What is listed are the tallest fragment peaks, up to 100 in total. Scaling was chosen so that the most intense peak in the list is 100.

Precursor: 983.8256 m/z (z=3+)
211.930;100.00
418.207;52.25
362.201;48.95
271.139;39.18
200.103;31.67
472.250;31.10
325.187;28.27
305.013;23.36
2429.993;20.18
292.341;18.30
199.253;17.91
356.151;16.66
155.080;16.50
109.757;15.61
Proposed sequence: AGAAFVPIDPDYPDQRIEYILQDSGAK
Estimated probability: 60%
Interpreted peaks:
200.103 b3
271.139 b4
362.201 y4
418.207 b5

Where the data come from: Sample source (organism): Bacillus subtilis subsp. subtilis str. 168. Experimental condition: strain: 168. Enzyme: trypsin. Source instrument: Q Exactive.